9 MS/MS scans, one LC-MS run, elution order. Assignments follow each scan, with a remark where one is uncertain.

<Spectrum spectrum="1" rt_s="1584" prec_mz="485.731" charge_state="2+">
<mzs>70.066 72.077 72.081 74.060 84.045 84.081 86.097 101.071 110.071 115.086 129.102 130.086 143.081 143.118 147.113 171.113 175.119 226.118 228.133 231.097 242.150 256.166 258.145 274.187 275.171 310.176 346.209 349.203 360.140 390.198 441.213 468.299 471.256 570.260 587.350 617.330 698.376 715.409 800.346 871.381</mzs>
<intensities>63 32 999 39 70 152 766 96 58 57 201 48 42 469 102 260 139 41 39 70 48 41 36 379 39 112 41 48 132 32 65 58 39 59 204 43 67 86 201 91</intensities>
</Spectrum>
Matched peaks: 147.11 -> y1 +K, 310.18 -> y2 +Y, 441.21 -> y3 +M, 570.26 -> y4 +E, 800.35 -> y6 +SE[Methyl], 871.38 -> y7 +A, 171.11 -> b2 +VA, 258.15 -> b3 +S, 129.10 -> y1-18, 130.09 -> y1-17, 143.12 -> a2, 231.10 -> int. SE[Methyl], 360.14 -> int. SE[Methyl]E, 72.08 -> V immonium, 84.05 -> E-18 immonium, 84.08 -> K-17 immonium
Candidate peptides:
#1 VASE[Methyl]EMYK, probability 0.85
Cleavages seen: 7 of 7 | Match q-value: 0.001

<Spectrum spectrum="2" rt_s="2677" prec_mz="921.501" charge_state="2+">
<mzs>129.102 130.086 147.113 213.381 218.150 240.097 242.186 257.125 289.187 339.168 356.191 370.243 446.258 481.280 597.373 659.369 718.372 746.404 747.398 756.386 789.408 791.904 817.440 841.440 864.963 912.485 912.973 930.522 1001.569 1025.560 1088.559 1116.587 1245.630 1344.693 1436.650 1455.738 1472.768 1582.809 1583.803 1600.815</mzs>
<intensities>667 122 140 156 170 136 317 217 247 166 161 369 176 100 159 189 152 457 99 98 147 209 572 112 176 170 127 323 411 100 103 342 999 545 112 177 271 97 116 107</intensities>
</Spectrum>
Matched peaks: 147.11 -> y1 +K, 218.15 -> y2 +A, 289.19 -> y3 +A, 659.37 -> y7, 746.40 -> y8 +S, 817.44 -> y9 +A, 930.52 -> y10 +L, 1001.57 -> y11 +A, 1116.59 -> y12 +D, 1245.63 -> y13 +E, 1344.69 -> y14 +V, 1472.77 -> y15 +Q, 1600.82 -> y16 +Q, 864.96 -> y17^2 +K, 242.19 -> b2 +LK, 370.24 -> b3 +Q, 597.37 -> b5 +QV, 841.44 -> b7 +ED, 912.49 -> b8 +A, 1025.56 -> b9 +L, 129.10 -> y1-18, 130.09 -> y1-17, 1455.74 -> y15-17, 1582.81 -> y16-18, 791.90 -> y16-18^2, 481.28 -> b4-17, 257.13 -> int. QQ, 356.19 -> int. QQV, 1583.80 -> y16-18 M+1
Candidate peptides:
#1 LKQQVEDALASGGIE[Methyl]AAK, probability 0.85
Cleavages seen: 14 of 17 | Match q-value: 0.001

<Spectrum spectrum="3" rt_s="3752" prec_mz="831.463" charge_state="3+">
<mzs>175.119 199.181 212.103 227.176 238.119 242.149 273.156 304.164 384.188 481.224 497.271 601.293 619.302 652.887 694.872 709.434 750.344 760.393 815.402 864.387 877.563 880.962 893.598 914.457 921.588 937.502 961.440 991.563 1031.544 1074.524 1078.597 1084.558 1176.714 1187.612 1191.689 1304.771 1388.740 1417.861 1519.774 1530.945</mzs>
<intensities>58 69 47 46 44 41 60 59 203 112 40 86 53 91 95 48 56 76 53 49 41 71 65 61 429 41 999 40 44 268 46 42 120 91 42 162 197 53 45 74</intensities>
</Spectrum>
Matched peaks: 175.12 -> y1 +R, 304.16 -> y2 +E, 619.30 -> y5 +SVE, 750.34 -> y6 +M, 864.39 -> y7 +N, 961.44 -> y8 +P, 481.22 -> y8^2, 1074.52 -> y9 +L, 1187.61 -> y10 +I, 227.18 -> b2 +LL, 921.59 -> b8, 1176.71 -> b11 +PSA, 1304.77 -> b12 +Q, 652.89 -> b12^2, 1417.86 -> b13 +I, 709.43 -> b13^2, 1530.95 -> b14 +L, 601.29 -> y5-18, 199.18 -> a2, 893.60 -> a8, 212.10 -> int. PN, 242.15 -> int. QI, 384.19 -> int. PSAQ, 497.27 -> int. PSAQI
Candidate peptides:
#1 LLNIRPTIPSAQILPNMSVEER selected as M+1, probability 0.99
Cleavages seen: 11 of 21 | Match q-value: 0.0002

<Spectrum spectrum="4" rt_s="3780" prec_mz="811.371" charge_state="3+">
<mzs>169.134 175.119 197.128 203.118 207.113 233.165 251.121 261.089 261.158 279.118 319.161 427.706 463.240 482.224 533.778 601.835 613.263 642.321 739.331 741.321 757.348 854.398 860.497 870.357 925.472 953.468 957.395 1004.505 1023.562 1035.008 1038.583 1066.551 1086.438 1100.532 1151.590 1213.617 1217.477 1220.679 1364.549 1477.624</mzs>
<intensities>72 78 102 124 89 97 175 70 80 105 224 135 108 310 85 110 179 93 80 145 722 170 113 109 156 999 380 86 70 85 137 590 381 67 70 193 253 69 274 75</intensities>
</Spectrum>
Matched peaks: 319.16 -> y3 +GDK, 482.22 -> y4 +Y, 613.26 -> y5 +M, 741.32 -> y6 +Q, 870.36 -> y7 +E, 957.40 -> y8 +S, 1086.44 -> y9 +E, 1217.48 -> y10 +M, 1364.55 -> y11 +F, 1477.62 -> y12 +I, 642.32 -> b6, 757.35 -> b7 +D, 854.40 -> b8 +P, 427.71 -> b8^2, 953.47 -> b9 +V, 1066.55 -> b10 +I, 533.78 -> b10^2, 1213.62 -> b11 +F, 925.47 -> a9, 169.13 -> int. PV-28, 197.13 -> int. PV, 233.17 -> int. IF-28, 251.12 -> int. FM-28, 261.09 -> int. ME, 261.16 -> int. IF, 279.12 -> int. FM
Candidate peptides:
#1 AAIRDDDPVIFMESEQMYGDK selected as M+2, probability 0.99
Cleavages seen: 13 of 20 | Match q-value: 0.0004

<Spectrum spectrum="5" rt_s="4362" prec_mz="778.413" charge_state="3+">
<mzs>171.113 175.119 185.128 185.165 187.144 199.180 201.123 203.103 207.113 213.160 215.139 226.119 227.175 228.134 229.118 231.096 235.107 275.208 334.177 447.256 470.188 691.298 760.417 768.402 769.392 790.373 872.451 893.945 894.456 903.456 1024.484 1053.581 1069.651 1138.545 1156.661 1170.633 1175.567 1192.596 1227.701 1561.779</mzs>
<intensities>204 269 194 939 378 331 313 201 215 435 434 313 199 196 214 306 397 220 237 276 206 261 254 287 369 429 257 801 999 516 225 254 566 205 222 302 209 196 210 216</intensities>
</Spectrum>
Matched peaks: 275.21 -> y2 +KK, 1170.63 -> y9, 1561.78 -> y12 +DEF, 893.95 -> y14^2 +PQ, 213.16 -> b2 +LV, 447.26 -> b4 +YA, 185.17 -> a2, 334.18 -> int. VYA, 470.19 -> int. PQDE
Candidate peptides:
#1 LVYAVPQDEFYIDIIYDKK selected as M+1, probability 0.85
Cleavages seen: 6 of 18 | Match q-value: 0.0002

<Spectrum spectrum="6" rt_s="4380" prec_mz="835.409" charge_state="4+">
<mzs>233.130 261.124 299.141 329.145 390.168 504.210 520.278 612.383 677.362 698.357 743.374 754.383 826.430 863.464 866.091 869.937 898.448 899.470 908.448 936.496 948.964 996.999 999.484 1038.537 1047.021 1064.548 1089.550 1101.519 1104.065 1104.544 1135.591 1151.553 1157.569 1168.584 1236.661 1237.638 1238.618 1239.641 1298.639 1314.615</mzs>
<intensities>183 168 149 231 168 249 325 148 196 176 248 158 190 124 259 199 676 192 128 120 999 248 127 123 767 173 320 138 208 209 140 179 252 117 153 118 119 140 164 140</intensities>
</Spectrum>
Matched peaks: 612.38 -> y5, 869.94 -> y15^2, 898.45 -> y16^2 +G, 948.96 -> y17^2 +T, 1047.02 -> y19^2 +PV, 698.36 -> y19^3, 1104.07 -> y20^2 +N, 1168.58 -> y21^2 +E, 1298.64 -> y23^2 +PY, 866.09 -> y23^3, 329.15 -> b3 +NVD, 743.37 -> b7, 1038.54 -> y19-17^2, 233.13 -> int. PY-28, 261.12 -> int. PY, 390.17 -> int. PYE, 504.21 -> int. PYEN
Candidate peptides:
#1 NVDLMGLPYENPVTGGSVYYRN[Deamidated]GNDIINPR, probability 0.60
#2 NVDLMGLPYENPVTGGSVYYRNGN[Deamidated]DIINPR, probability 0.25
The fragments leave the site open.

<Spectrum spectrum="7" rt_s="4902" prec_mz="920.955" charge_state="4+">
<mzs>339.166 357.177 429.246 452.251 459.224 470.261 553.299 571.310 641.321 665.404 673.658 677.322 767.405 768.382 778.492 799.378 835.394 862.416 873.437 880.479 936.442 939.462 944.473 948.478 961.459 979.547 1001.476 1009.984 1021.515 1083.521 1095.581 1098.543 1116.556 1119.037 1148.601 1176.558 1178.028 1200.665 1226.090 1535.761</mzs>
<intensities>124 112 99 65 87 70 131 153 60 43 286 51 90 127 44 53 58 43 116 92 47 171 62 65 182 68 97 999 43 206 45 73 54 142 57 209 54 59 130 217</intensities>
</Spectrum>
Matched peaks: 939.46 -> y8, 1095.58 -> y9 +R, 961.46 -> y16^2, 1009.98 -> y17^2 +P, 673.66 -> y17^3, 1083.52 -> y18^2 +F, 1119.04 -> y19^2 +A, 1176.56 -> y20^2 +D, 1226.09 -> y21^2 +V, 357.18 -> b3 +EVQ, 470.26 -> b4 +L, 571.31 -> b5 +T, 1116.56 -> b10, 1001.48 -> y17-17^2, 339.17 -> b3-18, 452.25 -> b4-18, 553.30 -> b5-18, 1098.54 -> b10-18, 459.22 -> int. PVFD
Candidate peptides:
#1 EVQLTPVFDSLVDAFPPVENEEERFMSLANTR selected as M+1, probability 0.90
Cleavages seen: 12 of 31 | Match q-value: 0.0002

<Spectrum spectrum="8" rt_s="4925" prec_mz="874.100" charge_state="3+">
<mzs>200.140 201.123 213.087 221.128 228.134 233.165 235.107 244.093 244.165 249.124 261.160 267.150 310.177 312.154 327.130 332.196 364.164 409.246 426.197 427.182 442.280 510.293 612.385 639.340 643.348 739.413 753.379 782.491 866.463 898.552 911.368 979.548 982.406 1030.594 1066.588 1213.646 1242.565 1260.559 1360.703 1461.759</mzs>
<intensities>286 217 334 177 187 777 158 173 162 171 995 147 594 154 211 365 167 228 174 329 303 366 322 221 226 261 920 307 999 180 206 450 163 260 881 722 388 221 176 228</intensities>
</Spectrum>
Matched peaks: 310.18 -> y2 +YK, 409.25 -> y3 +V, 510.29 -> y4 +T, 639.34 -> y5 +E, 753.38 -> y6 +N, 866.46 -> y7 +L, 979.55 -> y8 +L, 1066.59 -> y9 +S, 1213.65 -> y10 +F, 1360.70 -> y11 +F, 1461.76 -> y12 +T, 261.16 -> b2 +LF, 332.20 -> b3 +A, 643.35 -> b6 +PDV, 1242.57 -> b12-18, 233.17 -> a2, 200.14 -> int. LN-28, 201.12 -> int. SL, 213.09 -> int. PD, 221.13 -> int. TF-28, 228.13 -> int. LN, 235.11 -> int. FS, 244.09 -> int. NE, 249.12 -> int. TF, 312.15 -> int. PDV, 427.18 -> int. PDVN[Deamidated]
Candidate peptides:
#1 LFAPDVN[Deamidated]GNTETFFSLLNETVYK, probability 0.75
#2 LFAPDVNGN[Deamidated]TETFFSLLNETVYK, probability 0.20
The fragments leave the site open.

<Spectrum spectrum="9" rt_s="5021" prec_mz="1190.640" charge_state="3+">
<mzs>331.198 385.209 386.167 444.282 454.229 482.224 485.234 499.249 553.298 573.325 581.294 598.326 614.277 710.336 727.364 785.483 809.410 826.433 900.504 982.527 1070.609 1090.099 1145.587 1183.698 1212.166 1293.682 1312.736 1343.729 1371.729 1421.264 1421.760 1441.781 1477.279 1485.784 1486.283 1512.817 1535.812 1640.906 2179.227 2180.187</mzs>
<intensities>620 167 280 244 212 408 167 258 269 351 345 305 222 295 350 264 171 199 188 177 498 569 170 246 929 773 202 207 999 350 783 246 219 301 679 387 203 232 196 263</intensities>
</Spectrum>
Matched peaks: 331.20 -> y3 +SPK, 444.28 -> y4 +I, 573.33 -> y5 +E, 785.48 -> y7 +LV, 900.50 -> y8 +D, 1070.61 -> y10 +GL, 1183.70 -> y11 +L, 1312.74 -> y12 +E, 1441.78 -> y13 +E, 1512.82 -> y14 +A, 1640.91 -> y15 +K, 1090.10 -> y20^2, 1212.17 -> y22^2 +PF, 1293.68 -> y23^2 +Y, 1371.73 -> y25^2 +GV, 1421.26 -> y26^2 +V, 1485.78 -> y27^2 +E, 385.21 -> b4, 499.25 -> b5 +N, 598.33 -> b6 +V, 727.36 -> b7 +E, 826.43 -> b8 +V, 982.53 -> b10 +GV, 1145.59 -> b11 +Y, 1477.28 -> y27-17^2, 482.22 -> b5-17, 581.29 -> b6-17, 710.34 -> b7-17, 809.41 -> b8-17, 386.17 -> int. VGDN, 1421.76 -> y26^2 M+1, 1486.28 -> y27^2 M+1
Candidate peptides:
#1 LVGDNVEVGVYPFPQALEKAEELGLDLVEISPK selected as M+2, probability 0.99
Cleavages seen: 19 of 32 | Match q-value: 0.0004

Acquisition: The sample comes from Maribacter sp. MAR_2009_72. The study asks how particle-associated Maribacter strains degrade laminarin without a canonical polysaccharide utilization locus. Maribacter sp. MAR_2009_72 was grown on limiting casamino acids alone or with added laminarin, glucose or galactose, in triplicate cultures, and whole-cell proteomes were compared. The sample: strain: MAR_2009_72 (DSM 29384); material: cells; medium: HaHa_100V with 0.3 g/L casamino acids; treatment: galactose; dose: 2 g/L; time: harvest at OD600 0.25. Enzyme used for proteolysis: trypsin. The measurements used Q Exactive HF as the mass spectrometer and HCD for fragmentation.